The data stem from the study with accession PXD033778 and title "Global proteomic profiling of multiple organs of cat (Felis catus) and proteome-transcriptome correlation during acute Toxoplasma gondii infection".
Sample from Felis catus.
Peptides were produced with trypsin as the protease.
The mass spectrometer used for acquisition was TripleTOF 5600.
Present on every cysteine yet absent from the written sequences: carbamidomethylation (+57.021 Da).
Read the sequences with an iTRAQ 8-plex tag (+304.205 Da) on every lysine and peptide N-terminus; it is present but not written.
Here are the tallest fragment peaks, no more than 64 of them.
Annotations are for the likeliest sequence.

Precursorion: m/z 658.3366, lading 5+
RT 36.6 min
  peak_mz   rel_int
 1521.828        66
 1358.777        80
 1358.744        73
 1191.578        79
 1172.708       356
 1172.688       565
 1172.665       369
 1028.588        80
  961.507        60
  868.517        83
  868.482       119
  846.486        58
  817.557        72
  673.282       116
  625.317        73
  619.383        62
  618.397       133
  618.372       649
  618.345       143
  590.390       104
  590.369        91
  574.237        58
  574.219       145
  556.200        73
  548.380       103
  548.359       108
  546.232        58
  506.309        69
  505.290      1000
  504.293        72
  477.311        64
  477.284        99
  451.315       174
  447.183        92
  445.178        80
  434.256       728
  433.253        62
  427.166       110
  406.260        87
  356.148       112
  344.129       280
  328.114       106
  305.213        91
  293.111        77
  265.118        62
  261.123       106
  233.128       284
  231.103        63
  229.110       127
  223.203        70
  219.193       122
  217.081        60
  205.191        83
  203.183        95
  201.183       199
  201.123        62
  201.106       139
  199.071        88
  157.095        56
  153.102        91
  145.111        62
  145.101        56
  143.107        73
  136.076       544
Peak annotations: 451.32 [y1] | 548.38 [y2] | 817.56 [y4] | 1172.69 [y7] | 1358.74 [y9] | 1521.83 [y10] | 434.26 [b1] | 505.29 [b2] | 618.37 [b3] | 846.49 [b5] | 961.51 [b6] | 1191.58 [b8] | 406.26 [a1] | 590.39 [a3] | 199.07 [DT-18 internal] | 217.08 [DT internal] | 233.13 [PY-28 internal] | 261.12 [PY internal] | 265.12 [YE-28 internal] | 293.11 [YE internal] | 344.13 [PMD internal] | 445.18 [PMDT internal] | 447.18 [PYAD internal] | 574.22 [PMDTE internal] | 673.28 [PMDTEV internal] | 136.08 [imm. Y] | 305.21 [cleaved tag]
Putative peptide: EALPMDTEVYESPYADPEEIRPK
Est. probability: 99%
Mods: only the fixed ones | Monoisotopic mass: 3286.6529 Da | Explained intensity: 60% | Source protein: Tyrosine-protein kinase (SYK, A0ABI7WW40) | Protein's organism: Felis catus